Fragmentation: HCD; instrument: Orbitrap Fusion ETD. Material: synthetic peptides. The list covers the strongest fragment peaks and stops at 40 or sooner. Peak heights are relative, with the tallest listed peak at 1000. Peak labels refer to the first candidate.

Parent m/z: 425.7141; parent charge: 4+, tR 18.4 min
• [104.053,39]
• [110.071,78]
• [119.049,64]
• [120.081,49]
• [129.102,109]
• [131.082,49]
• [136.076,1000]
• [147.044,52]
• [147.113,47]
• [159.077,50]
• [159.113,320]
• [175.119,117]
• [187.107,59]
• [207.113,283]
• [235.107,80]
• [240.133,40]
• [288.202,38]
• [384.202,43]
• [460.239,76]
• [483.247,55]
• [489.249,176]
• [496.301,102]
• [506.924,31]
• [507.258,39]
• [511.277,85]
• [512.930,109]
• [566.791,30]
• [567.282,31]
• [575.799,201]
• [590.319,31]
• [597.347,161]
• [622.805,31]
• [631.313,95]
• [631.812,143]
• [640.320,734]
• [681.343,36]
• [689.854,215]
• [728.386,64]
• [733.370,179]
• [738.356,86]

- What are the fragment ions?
  136.076 (Imm-Y), 640.320 (y10^2+), 159.113 (int. SV-28), 207.113 (a2), 689.854 (y11^2+), 575.799 (y9^2+), 733.370 (y12^2+), 489.249 (y12^3+), 597.347 (y5), 631.812 (y10-17^2+), 175.119 (y1), 512.930 (y13^3+), 496.301 (y4), 631.313 (y10-18^2+), 511.277 (y8^2+), 235.107 (b2), 110.071 (Imm-H), 460.239 (y11^3+), 728.386 (y6), 187.107 (int. SV), 159.077 (int. AS), 131.082 (int. AS-28), 384.202 (y9^3+), 104.053 (Imm-M), 288.202 (y2), 681.343 (y11-17^2+), 567.282 (y9-17^2+), 566.791 (y9-18^2+)

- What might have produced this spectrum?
  1. YASVEERHMTAHIR (prob. 99%)

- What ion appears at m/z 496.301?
  m/z 496.301 corresponds to y4, i.e. the last 4 residues (AHIR), charge 1+.